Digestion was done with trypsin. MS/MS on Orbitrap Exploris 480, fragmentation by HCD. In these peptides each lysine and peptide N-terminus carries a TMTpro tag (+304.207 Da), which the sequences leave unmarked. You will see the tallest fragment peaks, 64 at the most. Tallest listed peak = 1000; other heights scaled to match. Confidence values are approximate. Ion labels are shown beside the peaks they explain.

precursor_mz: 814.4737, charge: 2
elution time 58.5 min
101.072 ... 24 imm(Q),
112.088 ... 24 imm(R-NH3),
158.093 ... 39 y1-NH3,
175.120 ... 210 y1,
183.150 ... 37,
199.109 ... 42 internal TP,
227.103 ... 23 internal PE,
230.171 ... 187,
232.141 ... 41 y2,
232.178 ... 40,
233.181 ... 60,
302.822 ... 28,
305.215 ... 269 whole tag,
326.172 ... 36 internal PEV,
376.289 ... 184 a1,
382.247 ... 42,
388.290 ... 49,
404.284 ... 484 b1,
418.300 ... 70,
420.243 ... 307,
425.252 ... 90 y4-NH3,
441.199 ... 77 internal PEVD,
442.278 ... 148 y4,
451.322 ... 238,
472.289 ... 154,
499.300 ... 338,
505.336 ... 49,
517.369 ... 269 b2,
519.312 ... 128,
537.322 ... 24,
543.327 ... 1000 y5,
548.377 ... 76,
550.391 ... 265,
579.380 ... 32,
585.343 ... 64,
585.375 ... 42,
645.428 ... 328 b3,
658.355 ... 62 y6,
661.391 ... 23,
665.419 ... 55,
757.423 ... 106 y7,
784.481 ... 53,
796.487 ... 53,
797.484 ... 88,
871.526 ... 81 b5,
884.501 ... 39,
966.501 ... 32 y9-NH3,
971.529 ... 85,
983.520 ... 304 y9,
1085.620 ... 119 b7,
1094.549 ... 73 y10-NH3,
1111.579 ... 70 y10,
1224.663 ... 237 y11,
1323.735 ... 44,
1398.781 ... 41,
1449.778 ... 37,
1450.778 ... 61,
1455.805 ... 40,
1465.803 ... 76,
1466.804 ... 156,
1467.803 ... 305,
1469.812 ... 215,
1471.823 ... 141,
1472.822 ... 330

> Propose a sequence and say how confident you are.
1) VIQPEVDTPLGR (prob. 0.99)